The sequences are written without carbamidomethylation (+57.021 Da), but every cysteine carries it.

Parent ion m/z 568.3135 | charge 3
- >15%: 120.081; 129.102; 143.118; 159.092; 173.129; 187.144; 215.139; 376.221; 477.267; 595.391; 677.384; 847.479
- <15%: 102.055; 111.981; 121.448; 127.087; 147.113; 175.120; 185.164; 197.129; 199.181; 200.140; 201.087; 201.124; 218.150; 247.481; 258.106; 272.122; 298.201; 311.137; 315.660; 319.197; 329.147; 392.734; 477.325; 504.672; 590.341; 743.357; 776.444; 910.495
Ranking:
1) TLEQAEALAVSLTGTAK [0.99]
Modifications: none; Cleavages seen: 9 of 16; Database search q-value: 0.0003; Protein: thymidine phosphorylase (pdp, S6A0K3); Position in protein: 215-231; Measured neutral mass: 1701.919 Da
Assignments: 147.11 y1, 218.15 y2, 319.20 y3, 376.22 y4, 477.27 y5, 677.38 y7, 776.44 y8, 215.14 b2, 743.36 b7, 129.10 y1-H2O, 200.14 y2-H2O, 201.12 y2-NH3, 197.13 b2-H2O, 187.14 a2, 201.09 AE internal, 258.11 EQ internal, 272.12 AEA internal, 311.14 EQA-H2O internal, 329.15 EQA internal, 102.06 immonium E

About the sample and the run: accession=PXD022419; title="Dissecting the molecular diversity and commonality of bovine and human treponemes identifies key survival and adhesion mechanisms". The sample: organism: Treponema pedis; material: cell pellet. Protease used: trypsin. The peptides were measured on Q Exactive.